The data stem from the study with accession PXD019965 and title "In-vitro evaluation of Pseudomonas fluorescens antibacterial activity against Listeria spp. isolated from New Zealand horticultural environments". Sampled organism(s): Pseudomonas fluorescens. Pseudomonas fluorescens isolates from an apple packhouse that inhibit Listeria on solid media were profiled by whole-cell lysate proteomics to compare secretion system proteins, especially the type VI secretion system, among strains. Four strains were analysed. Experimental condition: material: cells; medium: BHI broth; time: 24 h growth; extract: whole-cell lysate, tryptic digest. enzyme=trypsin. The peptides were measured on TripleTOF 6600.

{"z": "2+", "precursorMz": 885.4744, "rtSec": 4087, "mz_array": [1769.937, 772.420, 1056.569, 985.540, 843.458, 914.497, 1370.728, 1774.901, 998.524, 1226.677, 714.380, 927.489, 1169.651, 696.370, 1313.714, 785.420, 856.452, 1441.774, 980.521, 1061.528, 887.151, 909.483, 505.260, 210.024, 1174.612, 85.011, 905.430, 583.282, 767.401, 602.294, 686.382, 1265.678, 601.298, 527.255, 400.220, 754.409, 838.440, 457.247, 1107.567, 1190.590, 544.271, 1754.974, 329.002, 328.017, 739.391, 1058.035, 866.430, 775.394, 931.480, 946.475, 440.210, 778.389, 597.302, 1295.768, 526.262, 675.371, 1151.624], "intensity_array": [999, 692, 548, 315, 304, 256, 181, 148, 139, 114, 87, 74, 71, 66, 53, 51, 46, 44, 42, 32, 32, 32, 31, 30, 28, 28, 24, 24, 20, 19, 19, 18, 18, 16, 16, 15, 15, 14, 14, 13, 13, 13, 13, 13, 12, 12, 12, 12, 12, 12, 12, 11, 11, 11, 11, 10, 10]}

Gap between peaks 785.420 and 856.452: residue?
Gap: 71.032 | Match: alanine (A) | Residue mass: 71.037

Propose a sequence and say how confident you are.
GLSAAGSGIAAAAPGIGDSVK - 0.99

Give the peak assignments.
- 505.26: y5
- 675.37: y7
- 772.42: y8
- 843.46: y9
- 914.50: y10
- 985.54: y11
- 1056.57: y12
- 1169.65: y13
- 1226.68: y14
- 1313.71: y15
- 1370.73: y16
- 1441.77: y17
- 400.22: b5
- 457.25: b6
- 544.27: b7
- 601.30: b8
- 714.38: b9
- 785.42: b10
- 856.45: b11
- 927.49: b12
- 998.52: b13
- 1265.68: b16
- 754.41: y8-H2O
- 1151.62: y13-H2O
- 526.26: b7-H2O
- 583.28: b8-H2O
- 696.37: b9-H2O
- 767.40: b10-H2O
- 838.44: b11-H2O
- 909.48: b12-H2O
- 980.52: b13-H2O
- 686.38: a9
- 1769.94: p

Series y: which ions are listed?
y5, y7, y8, y9, y10, y11, y12, y13, y14, y15, y16 and y17.